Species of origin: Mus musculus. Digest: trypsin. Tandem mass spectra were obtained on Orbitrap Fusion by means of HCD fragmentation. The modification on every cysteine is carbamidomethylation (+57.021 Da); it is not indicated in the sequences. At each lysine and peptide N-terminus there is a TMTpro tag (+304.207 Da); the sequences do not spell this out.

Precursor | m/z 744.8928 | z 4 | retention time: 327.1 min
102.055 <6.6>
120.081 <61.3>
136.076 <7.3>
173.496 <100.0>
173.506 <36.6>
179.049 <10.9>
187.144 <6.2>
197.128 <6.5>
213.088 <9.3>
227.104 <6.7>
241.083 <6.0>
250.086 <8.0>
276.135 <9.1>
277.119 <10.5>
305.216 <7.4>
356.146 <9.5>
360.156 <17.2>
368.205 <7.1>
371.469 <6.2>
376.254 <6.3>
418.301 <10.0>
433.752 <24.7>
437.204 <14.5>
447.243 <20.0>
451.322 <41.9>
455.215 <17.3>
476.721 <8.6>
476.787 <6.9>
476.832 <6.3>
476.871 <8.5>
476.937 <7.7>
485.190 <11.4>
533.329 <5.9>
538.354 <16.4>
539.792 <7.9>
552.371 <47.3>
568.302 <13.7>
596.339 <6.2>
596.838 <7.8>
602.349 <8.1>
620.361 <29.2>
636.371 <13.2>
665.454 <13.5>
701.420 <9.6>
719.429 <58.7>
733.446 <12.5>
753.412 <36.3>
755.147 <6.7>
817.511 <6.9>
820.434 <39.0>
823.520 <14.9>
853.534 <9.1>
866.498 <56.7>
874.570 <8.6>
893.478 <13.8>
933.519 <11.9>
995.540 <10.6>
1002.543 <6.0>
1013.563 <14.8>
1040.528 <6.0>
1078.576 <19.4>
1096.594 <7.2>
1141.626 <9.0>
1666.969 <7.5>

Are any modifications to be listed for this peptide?
No.

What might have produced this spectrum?
VESVFETLVEDSPEEESTLTK (very high, 99%)

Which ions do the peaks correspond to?
imm(F): 120.08
b4+: 719.43
b5+: 866.50
y2+: 552.37
y1+: 451.32
b3+: 620.36
b7-H2O+: 1078.58
y3+: 665.45
internal PEEE: 485.19
b6+: 995.54
b4-H2O+: 701.42
internal PEE: 356.15
y5+: 853.53
b3-H2O+: 602.35
tag ion: 305.22
b7+: 1096.59
imm(E): 102.06
b2+: 533.33

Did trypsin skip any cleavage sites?
None present.

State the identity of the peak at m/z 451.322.
At m/z 451.322 the ion is y1+, which denotes the last residue (K), charge 1+.

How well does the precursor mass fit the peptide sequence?
Theoretical m/z = 744.8913, thus error = +2.0 ppm.